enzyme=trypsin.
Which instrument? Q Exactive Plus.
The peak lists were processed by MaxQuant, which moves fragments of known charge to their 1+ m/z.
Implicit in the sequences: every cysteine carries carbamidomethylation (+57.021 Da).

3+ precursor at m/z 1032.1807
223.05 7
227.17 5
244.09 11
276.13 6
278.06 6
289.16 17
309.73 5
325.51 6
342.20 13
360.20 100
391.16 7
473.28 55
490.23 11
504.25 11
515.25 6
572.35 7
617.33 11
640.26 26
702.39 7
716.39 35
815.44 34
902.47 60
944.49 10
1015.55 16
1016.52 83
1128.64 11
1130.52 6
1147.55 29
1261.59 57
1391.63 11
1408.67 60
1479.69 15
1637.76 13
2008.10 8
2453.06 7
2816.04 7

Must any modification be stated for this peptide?
No.

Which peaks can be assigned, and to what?
y2 (289.16) | y3 (360.20) | y4 (473.28) | y5 (572.35) | y7 (815.44) | y8 (902.47) | y9 (1016.52) | y10 (1147.55) | y11 (1261.59) | y12 (1408.67) | y13 (1479.69) | y15 (1637.76) | b2 (227.17) | b3 (342.20) | b5 (617.33) | b6 (716.39) | b8 (944.49) | b9 (1015.55) | b10 (1128.64) | y10-NH3 (1130.52) | y12-NH3 (1391.63) | int DQ (244.09) | int QF (276.13) | int DQF (391.16) | int DQFV (490.23) | int LDQF (504.25)

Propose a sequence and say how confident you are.
* LLDQFVVEAINSGAGTAFNMNSNEVIANR: 99%